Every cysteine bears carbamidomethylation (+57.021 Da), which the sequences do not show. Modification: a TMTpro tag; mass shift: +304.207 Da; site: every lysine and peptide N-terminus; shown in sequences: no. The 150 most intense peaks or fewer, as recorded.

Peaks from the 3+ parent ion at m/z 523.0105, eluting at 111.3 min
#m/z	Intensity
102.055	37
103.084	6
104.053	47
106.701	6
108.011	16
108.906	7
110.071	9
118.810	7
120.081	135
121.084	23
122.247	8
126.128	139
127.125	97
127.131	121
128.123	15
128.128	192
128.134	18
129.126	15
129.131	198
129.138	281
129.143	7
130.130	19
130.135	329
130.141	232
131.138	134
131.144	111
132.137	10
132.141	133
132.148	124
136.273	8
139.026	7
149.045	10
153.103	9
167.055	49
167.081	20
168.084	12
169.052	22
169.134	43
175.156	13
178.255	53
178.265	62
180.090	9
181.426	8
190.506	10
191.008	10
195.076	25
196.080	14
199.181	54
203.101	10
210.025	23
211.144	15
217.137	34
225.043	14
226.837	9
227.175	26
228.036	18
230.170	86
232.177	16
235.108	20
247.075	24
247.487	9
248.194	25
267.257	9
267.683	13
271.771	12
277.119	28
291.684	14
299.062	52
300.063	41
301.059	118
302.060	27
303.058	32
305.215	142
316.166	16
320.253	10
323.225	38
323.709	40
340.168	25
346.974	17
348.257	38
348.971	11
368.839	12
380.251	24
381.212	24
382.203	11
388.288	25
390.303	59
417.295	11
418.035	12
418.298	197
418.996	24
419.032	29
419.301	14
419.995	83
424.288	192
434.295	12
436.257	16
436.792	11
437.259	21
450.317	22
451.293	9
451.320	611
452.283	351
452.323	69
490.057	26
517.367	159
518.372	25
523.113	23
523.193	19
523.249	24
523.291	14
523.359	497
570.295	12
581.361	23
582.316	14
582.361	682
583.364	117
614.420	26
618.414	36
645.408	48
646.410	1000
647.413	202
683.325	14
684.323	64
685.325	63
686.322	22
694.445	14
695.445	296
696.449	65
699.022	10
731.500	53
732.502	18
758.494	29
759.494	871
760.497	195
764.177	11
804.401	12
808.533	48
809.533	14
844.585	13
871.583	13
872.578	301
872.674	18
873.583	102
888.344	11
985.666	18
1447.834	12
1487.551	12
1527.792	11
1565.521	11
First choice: IVEILLMK (prob. 99%)
Modifications: only the fixed ones | Molecular formula: C61[13C]14H133N11[15N]4O17S | Calculated mass: 1566.0076 Da | Bonds covered: 7 of 7 | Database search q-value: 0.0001 | Measured neutral mass: 1566.010 Da
Peaks accounted for: 646.410 b3, 759.494 b4, 582.361 y2, 451.320 y1, 130.135 tag reporter, 872.578 b5, 695.445 y3, 129.138 tag reporter, 130.141 tag reporter, 647.413 b3 M+1, 129.131 tag reporter, 418.298 b1, 760.497 b4 M+1, 128.128 tag reporter, 517.367 b2, 305.215 cleaved tag, 126.128 tag reporter, 131.138 tag reporter, 132.141 tag reporter, 132.148 tag reporter, 127.131 tag reporter, 583.364 y2 M+1, 131.144 tag reporter, 873.583 b5 M+1, 127.125 tag reporter, 452.323 y1 M+1, 696.449 y3 M+1, 390.303 a1, 199.181 internal IL-CO, 731.500 a4, 808.533 y4, 104.053 imm. M, 102.055 imm. E, 618.414 a3, 227.175 internal IL, 518.372 b2 M+1, 130.130 tag reporter, 732.502 a4 M+1, 128.134 tag reporter, 985.666 b6, 128.123 tag reporter, 129.126 tag reporter, 291.684 y2²⁺, 809.533 y4 M+1, 419.301 b1 M+1, 844.585 a5, 434.295 y1-NH3, 132.137 tag reporter, 129.143 tag reporter

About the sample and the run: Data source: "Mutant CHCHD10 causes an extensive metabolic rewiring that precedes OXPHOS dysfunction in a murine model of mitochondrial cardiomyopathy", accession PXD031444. Sample species: Mus musculus. Sample details: material: heart. Protease used: trypsin. The instrument was Orbitrap Fusion Lumos, and the fragmentation method was HCD.